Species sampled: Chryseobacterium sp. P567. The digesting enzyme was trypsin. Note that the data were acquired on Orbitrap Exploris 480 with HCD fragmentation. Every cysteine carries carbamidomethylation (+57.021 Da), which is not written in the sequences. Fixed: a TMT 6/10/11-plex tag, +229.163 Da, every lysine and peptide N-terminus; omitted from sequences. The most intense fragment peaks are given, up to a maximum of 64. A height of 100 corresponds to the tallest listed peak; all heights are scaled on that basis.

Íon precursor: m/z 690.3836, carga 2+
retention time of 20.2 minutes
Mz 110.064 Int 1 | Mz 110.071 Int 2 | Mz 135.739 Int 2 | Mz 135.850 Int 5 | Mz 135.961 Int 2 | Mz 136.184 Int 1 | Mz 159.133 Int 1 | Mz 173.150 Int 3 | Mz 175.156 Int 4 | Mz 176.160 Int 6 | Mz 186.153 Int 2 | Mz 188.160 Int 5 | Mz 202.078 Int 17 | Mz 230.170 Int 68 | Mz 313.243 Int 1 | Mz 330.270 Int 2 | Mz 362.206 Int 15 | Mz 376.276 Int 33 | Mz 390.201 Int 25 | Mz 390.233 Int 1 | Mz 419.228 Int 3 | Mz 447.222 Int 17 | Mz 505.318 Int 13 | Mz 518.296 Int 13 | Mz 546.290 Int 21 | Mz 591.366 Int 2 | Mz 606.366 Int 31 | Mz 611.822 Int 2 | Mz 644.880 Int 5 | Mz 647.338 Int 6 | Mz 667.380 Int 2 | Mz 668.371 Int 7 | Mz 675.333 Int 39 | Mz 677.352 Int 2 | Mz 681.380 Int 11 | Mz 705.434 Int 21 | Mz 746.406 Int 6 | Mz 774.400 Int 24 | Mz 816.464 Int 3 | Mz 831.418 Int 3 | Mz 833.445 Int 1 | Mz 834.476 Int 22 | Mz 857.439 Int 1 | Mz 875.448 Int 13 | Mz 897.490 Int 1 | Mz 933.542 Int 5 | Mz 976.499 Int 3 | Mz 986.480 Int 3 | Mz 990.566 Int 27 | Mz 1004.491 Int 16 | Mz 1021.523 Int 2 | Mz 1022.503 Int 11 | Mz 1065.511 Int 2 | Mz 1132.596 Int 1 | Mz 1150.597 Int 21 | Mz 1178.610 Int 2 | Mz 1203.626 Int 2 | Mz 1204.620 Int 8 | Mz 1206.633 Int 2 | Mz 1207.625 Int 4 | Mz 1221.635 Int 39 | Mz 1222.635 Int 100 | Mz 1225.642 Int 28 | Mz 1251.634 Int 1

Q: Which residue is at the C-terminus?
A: That is lysine (K).

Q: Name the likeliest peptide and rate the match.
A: CGVEVTEK, probability 0.99

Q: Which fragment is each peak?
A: 230.170 -> cleaved tag | 362.206 -> a1 | 376.276 -> y1 | 390.201 -> b1 | 419.228 -> a2 | 447.222 -> b2 | 505.318 -> y2 | 518.296 -> a3 | 546.290 -> b3 | 606.366 -> y3 | 647.338 -> a4 | 675.333 -> b4 | 681.380 -> prec-H2O^2 | 705.434 -> y4 | 746.406 -> a5 | 774.400 -> b5 | 816.464 -> y5-H2O | 834.476 -> y5 | 857.439 -> b6-H2O | 875.448 -> b6 | 933.542 -> y6 | 976.499 -> a7 | 986.480 -> b7-H2O | 990.566 -> y7 | 1004.491 -> b7

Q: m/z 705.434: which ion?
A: m/z 705.434 is y4: the last 4 residues (VTEK), charge 1+.

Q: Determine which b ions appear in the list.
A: b1, b2, b3, b4, b5, b6 and b7.